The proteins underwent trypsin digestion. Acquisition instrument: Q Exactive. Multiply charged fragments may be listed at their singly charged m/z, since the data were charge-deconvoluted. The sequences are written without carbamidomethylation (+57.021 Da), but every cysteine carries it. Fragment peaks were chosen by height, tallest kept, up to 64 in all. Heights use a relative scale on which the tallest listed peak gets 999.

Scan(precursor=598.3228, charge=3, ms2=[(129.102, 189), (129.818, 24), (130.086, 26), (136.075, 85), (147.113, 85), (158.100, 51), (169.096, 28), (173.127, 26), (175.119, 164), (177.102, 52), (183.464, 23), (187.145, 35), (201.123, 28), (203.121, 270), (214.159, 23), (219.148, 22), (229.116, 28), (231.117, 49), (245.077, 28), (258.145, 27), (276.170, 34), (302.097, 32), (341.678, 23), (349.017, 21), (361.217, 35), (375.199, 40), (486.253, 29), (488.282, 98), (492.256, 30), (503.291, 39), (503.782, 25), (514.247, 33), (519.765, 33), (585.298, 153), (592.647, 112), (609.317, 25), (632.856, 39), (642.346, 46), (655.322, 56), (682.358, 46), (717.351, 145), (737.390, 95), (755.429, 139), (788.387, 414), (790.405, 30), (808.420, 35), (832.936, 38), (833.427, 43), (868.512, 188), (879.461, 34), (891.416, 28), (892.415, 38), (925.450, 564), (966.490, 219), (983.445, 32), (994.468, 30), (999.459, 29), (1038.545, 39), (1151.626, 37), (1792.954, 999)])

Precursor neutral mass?
1791.947 Da, i.e. (m/z − 1.00728) × 3.

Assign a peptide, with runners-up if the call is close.
- KGDEVLLIHANDIAER: 0.99

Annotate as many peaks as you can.
1792.954 is parent+; 925.450 is y8+; 788.387 is y7+; 868.512 is b8+; 175.119 is y1+; 585.298 is y5-H2O+; 717.351 is y6+; 755.429 is b7+; 592.647 is parent-NH3+++; 488.282 is y4+; 642.346 is b6+; 375.199 is y3+; 1038.545 is y9+; 503.291 is b9++; 632.856 is y11++; 832.936 is y15++; 1151.626 is y10+; 519.765 is y9++; 302.097 is GDE internal; 229.116 is EV internal; 169.096 is b2-NH3+; 201.123 is EV-CO internal; 245.077 is DE internal

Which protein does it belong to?
UspA domain-containing protein (NEMVEDRAFT_v1g237392, A7SNQ5), residues 34 to 49.